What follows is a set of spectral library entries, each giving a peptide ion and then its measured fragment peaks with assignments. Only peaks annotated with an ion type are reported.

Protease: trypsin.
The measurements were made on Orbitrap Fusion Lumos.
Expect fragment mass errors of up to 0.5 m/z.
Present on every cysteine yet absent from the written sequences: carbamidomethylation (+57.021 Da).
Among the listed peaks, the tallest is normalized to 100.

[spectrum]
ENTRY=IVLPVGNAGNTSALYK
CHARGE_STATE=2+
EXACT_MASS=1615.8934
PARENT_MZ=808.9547
185.17:11 (a2)
213.18:28 (b2)
310.20:8 (y2)
326.22:4 (b3)
494.34:4 (y4)
579.31:4 (b6)
581.33:7 (y5)
646.57:78 (y13++)
703.05:28 (y14++)
764.48:4 (b8)
796.49:7 (y7)
853.51:23 (y8)
924.53:15 (y9)
1038.56:11 (y10)
1078.48:6 (y11-NH3)
1095.58:70 (y11)
1194.65:19 (y12 or b13)
1273.76:9 (y13-H2O)
1291.71:100 (y13)
1404.88:15 (y14)
ID confidence: 0.99

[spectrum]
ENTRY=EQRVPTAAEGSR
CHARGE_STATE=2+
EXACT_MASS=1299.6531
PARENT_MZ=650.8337
319.26:8 (y3)
414.25:7 (b3)
513.24:8 (b4)
522.42:7 (y10++)
577.44:13 (y11-H2O++)
586.55:89 (y11++)
590.25:6 (y6)
642.06:100 (parent-H2O++)
788.46:36 (y8)
853.55:8 (b8)
887.48:14 (y9)
982.53:20 (b9)
1126.62:9 (b11)
ID confidence: 0.99

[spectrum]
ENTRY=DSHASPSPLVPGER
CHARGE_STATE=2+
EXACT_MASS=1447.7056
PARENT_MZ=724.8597
322.20:7 (b3-H2O)
340.15:15 (b3)
383.23:6 (a4)
411.15:21 (b4)
458.26:26 (y4)
480.15:11 (b5-H2O)
498.28:32 (b5)
614.99:23 (y12-H2O++)
624.06:16 (y12++)
664.30:8 (b7-H2O)
682.34:9 (b7)
716.06:20 (parent-H2O++)
767.58:17 (y7)
892.47:5 (b9)
951.58:100 (y9)
973.57:8 (b10-H2O)
991.54:14 (b10)
1038.70:72 (y10)
1091.61:5 (y11-H2O)
1109.62:42 (y11)
ID confidence: 0.99

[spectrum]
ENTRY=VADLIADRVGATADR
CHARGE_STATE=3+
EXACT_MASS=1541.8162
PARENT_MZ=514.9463
171.18:7 (b2)
175.16:3 (y1)
286.13:10 (b3)
399.25:5 (b4)
423.42:11 (y8++)
462.28:2 (y4)
573.03:43 (y11++)
590.27:3 (y6)
629.55:33 (y12++)
687.07:100 (y13++)
722.67:58 (y14++)
1014.57:3 (y10-NH3)
ID confidence: 0.99